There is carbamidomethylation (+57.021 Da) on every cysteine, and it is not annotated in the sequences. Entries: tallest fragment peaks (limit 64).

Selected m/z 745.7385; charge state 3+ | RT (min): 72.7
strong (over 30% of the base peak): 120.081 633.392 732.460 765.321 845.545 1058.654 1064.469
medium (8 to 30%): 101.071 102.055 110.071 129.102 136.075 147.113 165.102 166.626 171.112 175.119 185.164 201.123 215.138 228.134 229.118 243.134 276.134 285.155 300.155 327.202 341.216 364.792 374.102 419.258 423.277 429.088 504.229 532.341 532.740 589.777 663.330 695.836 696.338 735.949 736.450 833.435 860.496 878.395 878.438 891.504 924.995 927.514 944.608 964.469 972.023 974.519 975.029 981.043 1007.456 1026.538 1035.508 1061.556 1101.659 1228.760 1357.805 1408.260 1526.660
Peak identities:
- y1, 147.113
- y4, 419.258
- y5, 532.341
- y6, 633.392
- y7, 732.460
- y8, 845.545
- y8^2+, 423.277
- y9, 944.608
- y10, 1058.654
- y12, 1228.760
- y13, 1357.805
- y14^2+, 735.949
- b2, 276.134
- b6, 765.321
- b7, 878.395
- b8, 1007.456
- b9, 1064.469
- y1-H2O, 129.102
- y18-NH3^2+, 972.023
- GL internal, 171.112
- VT internal, 201.123
- TI internal, 215.138
- LN internal, 228.134
- LE internal, 243.134
- GLN internal, 285.155
- LEG internal, 300.155
- LNV internal, 327.202
- imm. Q, 101.071
- imm. E, 102.055
- imm. F, 120.081
- y14^2+ M+1, 736.450
First choice: FQQM(ox)DVLEGLNVLVTISGKK (99%)
Mods: oxidation on M4
Molecular formula: C99H167N25O31S
Theoretical neutral mass: 2234.1981 Da
Matched intensity: 65%

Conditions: organism=Homo sapiens. Conditions of this sample: clinical group: histologically normal; time: fetal; material: brain; extract: SDS-PAGE gel protein fractionation; method: gel fractionation, LTQ Orbitrap Velos; fraction: 06. For digestion, trypsin was used. Which fragmentation method? HCD.